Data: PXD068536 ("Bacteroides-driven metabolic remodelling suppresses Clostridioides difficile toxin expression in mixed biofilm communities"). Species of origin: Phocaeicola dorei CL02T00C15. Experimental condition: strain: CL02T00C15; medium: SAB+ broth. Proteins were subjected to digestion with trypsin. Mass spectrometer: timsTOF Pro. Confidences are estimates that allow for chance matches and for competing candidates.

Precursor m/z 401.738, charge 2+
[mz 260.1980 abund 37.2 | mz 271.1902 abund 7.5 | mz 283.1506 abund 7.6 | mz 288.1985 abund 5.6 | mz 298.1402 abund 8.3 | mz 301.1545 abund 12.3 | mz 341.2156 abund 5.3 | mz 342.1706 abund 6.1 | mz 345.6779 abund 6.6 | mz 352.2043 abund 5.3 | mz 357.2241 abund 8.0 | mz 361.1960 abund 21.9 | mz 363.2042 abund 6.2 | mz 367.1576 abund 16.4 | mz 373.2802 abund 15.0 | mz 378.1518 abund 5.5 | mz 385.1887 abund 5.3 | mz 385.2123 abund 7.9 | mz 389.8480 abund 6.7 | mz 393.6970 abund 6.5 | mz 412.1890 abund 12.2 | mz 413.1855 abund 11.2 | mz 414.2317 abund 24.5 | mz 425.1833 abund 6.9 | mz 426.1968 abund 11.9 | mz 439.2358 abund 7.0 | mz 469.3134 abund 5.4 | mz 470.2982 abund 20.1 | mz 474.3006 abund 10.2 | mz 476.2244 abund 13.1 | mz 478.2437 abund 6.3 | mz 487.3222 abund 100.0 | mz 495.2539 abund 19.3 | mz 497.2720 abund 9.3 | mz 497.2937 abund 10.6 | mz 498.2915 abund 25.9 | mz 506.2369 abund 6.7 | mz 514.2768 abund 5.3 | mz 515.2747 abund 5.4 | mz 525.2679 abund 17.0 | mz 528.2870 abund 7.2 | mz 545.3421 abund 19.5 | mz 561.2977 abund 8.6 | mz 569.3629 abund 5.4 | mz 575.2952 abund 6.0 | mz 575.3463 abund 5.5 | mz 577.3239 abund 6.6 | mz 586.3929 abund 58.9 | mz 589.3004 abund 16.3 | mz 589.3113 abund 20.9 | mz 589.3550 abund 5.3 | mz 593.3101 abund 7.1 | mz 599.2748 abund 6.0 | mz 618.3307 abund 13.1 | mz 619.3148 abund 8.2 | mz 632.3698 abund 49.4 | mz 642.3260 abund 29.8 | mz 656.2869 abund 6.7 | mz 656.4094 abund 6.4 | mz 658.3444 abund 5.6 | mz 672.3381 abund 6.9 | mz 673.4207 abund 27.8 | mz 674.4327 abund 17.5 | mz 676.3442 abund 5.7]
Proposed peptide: ESVNILK 0.99
Modified residues: none; Chemical formula: C35H63N9O12; Calculated monoisotopic mass: 801.4596 Da; Explained intensity: 39%; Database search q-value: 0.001; Observed mass: 801.461 Da
Assignments: y2 (260.1980), y3 (373.2802), y4 (487.3222), y5 (586.3929), y6 (673.4207), y4-H2O (469.3134), y4-NH3 (470.2982), y5-NH3 (569.3629), y6-NH3 (656.4094), b3-H2O (298.1402), b4-H2O (412.1890), b5-H2O (525.2679), internal NIL (341.2156), internal SVNI (414.2317)